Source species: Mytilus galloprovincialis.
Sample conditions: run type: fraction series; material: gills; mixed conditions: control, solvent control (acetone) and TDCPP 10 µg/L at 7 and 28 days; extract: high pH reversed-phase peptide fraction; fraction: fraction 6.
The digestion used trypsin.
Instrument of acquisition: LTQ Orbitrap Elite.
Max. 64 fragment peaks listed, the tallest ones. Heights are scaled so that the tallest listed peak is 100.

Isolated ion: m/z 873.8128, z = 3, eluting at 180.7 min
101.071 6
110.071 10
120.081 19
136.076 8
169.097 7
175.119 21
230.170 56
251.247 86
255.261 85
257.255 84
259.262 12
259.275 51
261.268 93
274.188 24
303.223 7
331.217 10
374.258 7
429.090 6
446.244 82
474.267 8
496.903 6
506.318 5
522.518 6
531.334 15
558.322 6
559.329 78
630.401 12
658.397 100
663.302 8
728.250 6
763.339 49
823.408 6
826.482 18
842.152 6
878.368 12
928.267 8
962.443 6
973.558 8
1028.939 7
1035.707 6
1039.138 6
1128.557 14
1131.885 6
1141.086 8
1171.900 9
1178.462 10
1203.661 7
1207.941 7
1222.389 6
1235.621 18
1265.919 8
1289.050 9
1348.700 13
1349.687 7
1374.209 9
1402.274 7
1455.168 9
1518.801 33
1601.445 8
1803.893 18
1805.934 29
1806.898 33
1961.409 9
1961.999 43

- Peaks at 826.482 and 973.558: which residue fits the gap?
  Subtraction gives 147.076, which matches the residue mass of phenylalanine (F) (147.068).

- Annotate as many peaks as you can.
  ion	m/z
imm(Q)	101.071
imm(F)	120.081
internal-PA	169.097
y(1)	175.119
cleaved tag	230.170
y(2)	274.188
a(1)	303.223
b(1)	331.217
b(2)	446.244
y(4)	474.267
a(3)	531.334
b(3)	559.329
a(4)	630.401
b(4)	658.397
y(6)	763.339
b(6)	826.482
y(7)	878.368
b(7)	973.558
y(8)	1235.621
y(9)	1348.700
y(11)	1518.801

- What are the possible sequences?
  (tmt)-TDLVPAFQGLLK(tmt)DC(cam)EAEVR (prob. 0.99)

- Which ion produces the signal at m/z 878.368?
  The peak at m/z 878.368 comes from y(7), that is, the last 7 residues (DCEAEVR), charge 1+.